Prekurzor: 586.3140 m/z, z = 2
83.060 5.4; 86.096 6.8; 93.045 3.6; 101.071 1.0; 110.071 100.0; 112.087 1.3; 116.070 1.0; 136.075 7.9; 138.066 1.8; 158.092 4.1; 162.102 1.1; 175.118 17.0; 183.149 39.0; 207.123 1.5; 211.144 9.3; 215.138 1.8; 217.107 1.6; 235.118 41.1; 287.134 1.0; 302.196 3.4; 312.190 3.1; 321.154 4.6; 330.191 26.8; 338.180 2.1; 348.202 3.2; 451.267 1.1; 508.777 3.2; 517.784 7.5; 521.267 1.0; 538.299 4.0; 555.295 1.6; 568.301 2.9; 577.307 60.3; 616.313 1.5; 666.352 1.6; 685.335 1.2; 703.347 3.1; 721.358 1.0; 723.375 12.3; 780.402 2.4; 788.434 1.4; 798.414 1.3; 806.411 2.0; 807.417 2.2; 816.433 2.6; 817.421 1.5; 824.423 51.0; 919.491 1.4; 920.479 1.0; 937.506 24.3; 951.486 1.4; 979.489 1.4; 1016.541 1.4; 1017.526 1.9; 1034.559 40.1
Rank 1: HPITGQSLYR
Assignment confidence: near certain, 99%
Other contenders: none
Modifications: none
Calculated mass: 1170.6146 Da
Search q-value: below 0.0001
Precursor neutral mass: 1170.613 Da
Marked peaks: 86.096 is imm L/I, 101.071 is imm Q, 110.071 is imm H, 112.087 is imm R-NH3, 136.075 is imm Y, 158.092 is y1-NH3, 175.118 is y1, 183.149 is internal-PI-CO, 207.123 is a2, 211.144 is internal-PI, 215.138 is internal-IT, 217.107 is b2-H2O, 235.118 is b2, 287.134 is internal-TGQ, 312.190 is internal-PIT, 321.154 is y2-NH3, 330.191 is b3-H2O, 338.180 is y2, 348.202 is b3, 451.267 is y3, 508.777 is y9-H2O^2, 517.784 is y9^2, 521.267 is y4-NH3, 538.299 is y4, 577.307 is precursor-H2O^2, 616.313 is b6-H2O, 666.352 is y5, 703.347 is b7-H2O, 721.358 is b7, 723.375 is y6, 806.411 is y7-H2O, 816.433 is b8-H2O, 817.421 is b8-NH3, 824.423 is y7, 919.491 is y8-H2O, 920.479 is y8-NH3, 937.506 is y8, 979.489 is b9-H2O, 1016.541 is y9-H2O, 1017.526 is y9-NH3, 1034.559 is y9

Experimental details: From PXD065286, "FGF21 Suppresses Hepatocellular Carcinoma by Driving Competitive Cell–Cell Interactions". The sample analysed here came from Canis lupus familiaris. MDCK cells with Tet-induced Scrib shRNA, biotin-switch assay, S-nitrosylated cysteines labelled with iodoTMT, anti-FLAG immunoprecipitation of ASK1, tryptic digestion, LC-MS/MS on Q Exactive. Experimental condition: strain: MDCK; material: cells; genotype: FLAG-tagged ASK1 stable expression with tetracycline-inducible Scrib shRNA; extract: biotin switch, anti-FLAG immunoprecipitation of ASK1, trypsin digest. Proteins were subjected to digestion with trypsin. For these measurements the instrument was Q Exactive.